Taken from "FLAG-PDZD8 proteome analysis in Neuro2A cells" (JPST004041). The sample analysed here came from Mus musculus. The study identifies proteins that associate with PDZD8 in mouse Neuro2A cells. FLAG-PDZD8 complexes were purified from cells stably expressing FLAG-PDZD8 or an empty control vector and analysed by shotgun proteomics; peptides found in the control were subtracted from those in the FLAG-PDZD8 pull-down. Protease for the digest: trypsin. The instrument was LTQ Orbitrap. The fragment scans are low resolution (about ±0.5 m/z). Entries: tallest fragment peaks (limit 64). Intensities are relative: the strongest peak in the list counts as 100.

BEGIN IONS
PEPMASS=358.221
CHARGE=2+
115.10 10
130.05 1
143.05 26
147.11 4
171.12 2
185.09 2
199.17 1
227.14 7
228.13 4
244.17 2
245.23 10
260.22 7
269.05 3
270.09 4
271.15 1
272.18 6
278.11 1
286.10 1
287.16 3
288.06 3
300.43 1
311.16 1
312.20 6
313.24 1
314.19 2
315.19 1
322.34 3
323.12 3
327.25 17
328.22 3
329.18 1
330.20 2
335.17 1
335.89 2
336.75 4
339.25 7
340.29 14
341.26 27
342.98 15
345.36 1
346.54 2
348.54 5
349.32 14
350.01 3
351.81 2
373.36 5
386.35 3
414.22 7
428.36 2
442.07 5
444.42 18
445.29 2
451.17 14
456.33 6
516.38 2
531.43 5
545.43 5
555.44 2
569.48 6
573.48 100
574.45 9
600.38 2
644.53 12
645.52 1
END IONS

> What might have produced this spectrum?
AAEAILK
How sure: good

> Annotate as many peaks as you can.
y1 (147.11), y2 (260.22), y3 (373.36), y4 (444.42), y5 (573.48), y6 (644.53), b2 (143.05), b3 (272.18), b5 (456.33), b6 (569.48), a2 (115.10), a3 (244.17), precursor-18(2+) (349.32), y4 iso1 (445.29), y5 iso1 (574.45), y6 iso1 (645.52)

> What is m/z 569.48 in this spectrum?
The peak at m/z 569.48 is the ion b6, which here means the first 6 residues (AAEAIL), charge 1+.

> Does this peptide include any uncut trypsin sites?
Missed cleavages: none.

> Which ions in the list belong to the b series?
b2, b3, b5 and b6.

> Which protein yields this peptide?
Rabankyrin-5 (Ankfy1, Q810B6), residues 852 to 858 (other genes whose proteins hold it: 3).